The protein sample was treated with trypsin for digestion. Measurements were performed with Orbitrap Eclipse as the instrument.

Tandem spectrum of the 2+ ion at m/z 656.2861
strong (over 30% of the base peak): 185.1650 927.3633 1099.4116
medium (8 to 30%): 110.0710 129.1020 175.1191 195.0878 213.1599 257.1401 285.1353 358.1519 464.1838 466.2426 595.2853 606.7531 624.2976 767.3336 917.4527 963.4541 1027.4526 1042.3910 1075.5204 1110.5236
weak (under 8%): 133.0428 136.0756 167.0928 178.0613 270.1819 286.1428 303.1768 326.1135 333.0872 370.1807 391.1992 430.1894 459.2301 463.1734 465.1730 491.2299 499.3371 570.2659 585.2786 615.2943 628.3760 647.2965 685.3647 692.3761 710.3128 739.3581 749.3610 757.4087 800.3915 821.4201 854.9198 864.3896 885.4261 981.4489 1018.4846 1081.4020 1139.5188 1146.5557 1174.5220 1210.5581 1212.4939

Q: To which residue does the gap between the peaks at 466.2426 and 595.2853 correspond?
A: The residue matching the gap of 129.0427 is glutamate (E), residue mass 129.0426.

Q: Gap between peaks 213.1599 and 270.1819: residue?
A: The step is 57.0220; glycine (G) has residue mass 57.0215 and matches it.

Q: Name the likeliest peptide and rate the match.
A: VIGDC[Carbamidomethyl]GDEYRGA
Match confidence: 99%

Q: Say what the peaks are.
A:
133.0428,imm(C(cam))
136.0756,imm(Y)
185.1650,a2
213.1599,b2
270.1819,b3
286.1428,internal-IGD
303.1768,y3
333.0872,internal-GDC[Carbamidomethyl]
464.1838,y8^2
466.2426,y4
595.2853,y5
606.7531,y11^2
710.3128,y6
767.3336,y7
927.3633,y8
1042.3910,y9
1081.4020,y10-H2O
1099.4116,y10
1212.4939,y11
Likely co-fragmented peptide: GHYLNATAGTC[Carbamidomethyl]EEM[Oxidation]LKR, 3+, precursor 656.31. Ions: y1 175.1191, b2 195.0878, b3 358.1519, b5 585.2786, y5 692.3761, y6 821.4201, b9 885.4261, y7 981.4489, y9 1139.5188, y10 1210.5581